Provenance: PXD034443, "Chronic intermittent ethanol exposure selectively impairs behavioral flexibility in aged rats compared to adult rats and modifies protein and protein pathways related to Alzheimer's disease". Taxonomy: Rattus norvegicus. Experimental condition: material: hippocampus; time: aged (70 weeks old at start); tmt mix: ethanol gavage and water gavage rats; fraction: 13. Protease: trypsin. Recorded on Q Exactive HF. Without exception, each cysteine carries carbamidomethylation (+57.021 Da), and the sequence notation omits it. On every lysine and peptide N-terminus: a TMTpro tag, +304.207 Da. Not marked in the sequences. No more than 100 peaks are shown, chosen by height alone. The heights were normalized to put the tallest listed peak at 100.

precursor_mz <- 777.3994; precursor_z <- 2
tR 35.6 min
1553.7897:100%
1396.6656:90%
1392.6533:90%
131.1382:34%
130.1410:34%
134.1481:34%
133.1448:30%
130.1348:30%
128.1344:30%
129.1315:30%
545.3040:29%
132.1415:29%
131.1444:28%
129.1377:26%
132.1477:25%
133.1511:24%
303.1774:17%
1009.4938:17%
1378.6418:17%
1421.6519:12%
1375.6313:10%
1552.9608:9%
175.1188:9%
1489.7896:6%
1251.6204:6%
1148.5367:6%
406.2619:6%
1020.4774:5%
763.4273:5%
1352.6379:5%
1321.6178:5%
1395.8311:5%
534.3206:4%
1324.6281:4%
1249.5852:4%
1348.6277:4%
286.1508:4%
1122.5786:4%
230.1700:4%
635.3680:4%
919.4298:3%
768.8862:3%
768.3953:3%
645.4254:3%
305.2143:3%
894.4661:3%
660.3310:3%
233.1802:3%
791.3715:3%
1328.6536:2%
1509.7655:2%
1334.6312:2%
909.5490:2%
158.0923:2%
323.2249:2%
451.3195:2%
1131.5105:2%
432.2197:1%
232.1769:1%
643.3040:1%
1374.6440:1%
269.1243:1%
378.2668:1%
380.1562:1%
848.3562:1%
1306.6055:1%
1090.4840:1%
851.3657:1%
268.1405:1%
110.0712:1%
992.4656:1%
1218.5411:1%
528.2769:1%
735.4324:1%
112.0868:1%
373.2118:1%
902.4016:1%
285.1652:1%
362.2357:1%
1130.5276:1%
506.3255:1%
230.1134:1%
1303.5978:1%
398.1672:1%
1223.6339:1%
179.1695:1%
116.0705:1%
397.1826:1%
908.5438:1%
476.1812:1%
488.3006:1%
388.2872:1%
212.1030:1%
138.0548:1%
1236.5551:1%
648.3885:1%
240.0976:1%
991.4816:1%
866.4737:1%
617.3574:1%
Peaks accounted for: y_1 = 175.12, y_2 = 303.18, y_3 = 432.22, y_4 = 545.30, y_5 = 660.33, y_6 = 791.37, y_7 = 919.43, y_8 = 1020.48, y_9 = 1148.54, b_1 = 406.26, b_2 = 534.32, b_3 = 635.37, b_4 = 763.43, b_5 = 894.47, b_6 = 1009.49, b_7 = 1122.58, b_8 = 1251.62, y_1-NH3 = 158.09, y_2-H2O = 285.17, y_2-NH3 = 286.15, y_4-NH3 = 528.28, y_5-NH3 = 643.30, y_7-NH3 = 902.40, y_9-H2O = 1130.53, y_9-NH3 = 1131.51, b_3-H2O = 617.36, b_6-H2O = 991.48, b_6-NH3 = 992.47, a_1 = 378.27, a_2 = 506.33, a_4 = 735.43, a_5 = 866.47, a_8 = 1223.63, p-H2O++ = 768.40, p-NH3++ = 768.89, p = 1553.79, internal TQMD = 476.18, R-NH3 immonium = 112.09, cleaved tag = 305.21, reporter ion = 128.13, reporter ion = 129.13, reporter ion = 129.14, reporter ion = 130.13, reporter ion = 130.14, reporter ion = 131.14, reporter ion = 131.14, reporter ion = 132.14, reporter ion = 132.15, reporter ion = 133.14, reporter ion = 133.15, reporter ion = 134.15
Assignment: TQTQMDLEQR
Match confidence: 99%
Other contenders: none found
Error: +0.2 ppm
Bond coverage: 9 of 9
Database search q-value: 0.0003
Protein: Phosphatidylinositol transfer protein, membrane-associated 2 (Pitpnm2, A0A8I6AUE0)
Taxon: Rattus norvegicus
Measured neutral mass: 1552.784 Da